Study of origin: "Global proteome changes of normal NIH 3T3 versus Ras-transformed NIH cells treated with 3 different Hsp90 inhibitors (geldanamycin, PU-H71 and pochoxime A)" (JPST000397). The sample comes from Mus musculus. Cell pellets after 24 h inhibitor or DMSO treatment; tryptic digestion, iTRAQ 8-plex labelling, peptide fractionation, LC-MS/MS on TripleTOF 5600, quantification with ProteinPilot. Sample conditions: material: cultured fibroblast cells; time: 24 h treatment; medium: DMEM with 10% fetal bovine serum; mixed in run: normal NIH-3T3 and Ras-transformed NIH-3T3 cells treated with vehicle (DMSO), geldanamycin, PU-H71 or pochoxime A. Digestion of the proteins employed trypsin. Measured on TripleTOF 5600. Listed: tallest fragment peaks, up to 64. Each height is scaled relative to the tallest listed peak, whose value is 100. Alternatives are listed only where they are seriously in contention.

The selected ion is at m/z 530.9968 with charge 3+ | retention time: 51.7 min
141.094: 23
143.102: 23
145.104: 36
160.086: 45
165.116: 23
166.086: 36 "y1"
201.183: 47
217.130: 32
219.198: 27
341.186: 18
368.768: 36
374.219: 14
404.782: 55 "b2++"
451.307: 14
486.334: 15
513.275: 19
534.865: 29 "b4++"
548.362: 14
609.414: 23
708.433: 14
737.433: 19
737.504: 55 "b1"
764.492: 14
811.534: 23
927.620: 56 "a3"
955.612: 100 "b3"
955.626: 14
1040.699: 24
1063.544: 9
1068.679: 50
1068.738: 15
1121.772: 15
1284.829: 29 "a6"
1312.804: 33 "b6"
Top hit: (itraq8)-K(itraq8)AFLPFLF, high
PTMs: an iTRAQ 8-plex tag on the N-terminus and an iTRAQ 8-plex tag on K1; Elemental formula: C67[13C]14H123N15[15N]2O15; Calculated mass: 1589.9795 Da; Error: -6.9 ppm; Bonds covered: 6 of 7; Protein: Polyprenal reductase (Srd5a3, Q9WUP4); Organism: Mus musculus; Neutral mass: 1589.969 Da; Order not fixed by the main ion series: P5-F6